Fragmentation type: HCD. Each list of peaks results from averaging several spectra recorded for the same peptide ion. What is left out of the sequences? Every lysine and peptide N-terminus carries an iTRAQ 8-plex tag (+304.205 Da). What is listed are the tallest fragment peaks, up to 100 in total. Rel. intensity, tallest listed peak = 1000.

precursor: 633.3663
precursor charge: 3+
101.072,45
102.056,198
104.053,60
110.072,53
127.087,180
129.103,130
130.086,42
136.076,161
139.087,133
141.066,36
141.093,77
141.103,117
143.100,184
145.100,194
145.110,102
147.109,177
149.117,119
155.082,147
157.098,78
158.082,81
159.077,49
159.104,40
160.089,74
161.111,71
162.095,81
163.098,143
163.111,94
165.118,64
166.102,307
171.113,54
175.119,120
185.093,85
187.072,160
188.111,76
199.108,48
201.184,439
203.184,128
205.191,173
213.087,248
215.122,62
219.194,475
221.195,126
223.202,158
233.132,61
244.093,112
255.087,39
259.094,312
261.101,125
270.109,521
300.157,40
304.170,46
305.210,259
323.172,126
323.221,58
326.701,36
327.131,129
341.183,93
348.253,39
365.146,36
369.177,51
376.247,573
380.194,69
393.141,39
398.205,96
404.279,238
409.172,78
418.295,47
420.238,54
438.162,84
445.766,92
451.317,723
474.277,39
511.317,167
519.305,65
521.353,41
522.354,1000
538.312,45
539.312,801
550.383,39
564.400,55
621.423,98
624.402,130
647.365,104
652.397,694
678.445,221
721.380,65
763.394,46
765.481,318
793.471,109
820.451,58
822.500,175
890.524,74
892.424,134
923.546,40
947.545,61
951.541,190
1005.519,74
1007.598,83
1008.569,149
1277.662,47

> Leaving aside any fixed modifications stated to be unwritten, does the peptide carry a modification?
No, nothing to report.

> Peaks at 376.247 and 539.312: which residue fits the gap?
Spacing 163.065 -> tyrosine (Y), residue mass 163.063.

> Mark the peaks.
451.317 y1+
522.354 y2+
621.423 y3+
678.445 y4+
793.471 y5+
890.524 y6+
445.766 y6++
947.545 y7+
474.277 y7++
376.247 b1+
539.312 b2+
652.397 b3+
765.481 b4+
822.500 b5+
951.541 b6+
1008.569 b7+
1277.662 b10+
348.253 a1+
511.317 a2+
624.402 a3+
923.546 a6+
244.093 internal GEG
270.109 internal GPD
300.157 internal LGE
327.131 internal GPDG
369.177 internal PDGV
102.056 imm(E)
136.076 imm(Y)
305.210 intact tag

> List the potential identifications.
AYILGEGPDGVAK (very high)

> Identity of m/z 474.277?
m/z 474.277 is identified as y7++, representing the last 7 residues (GPDGVAK), charge 2+.

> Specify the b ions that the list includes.
b1, b2, b3, b4, b5, b6, b7 and b10.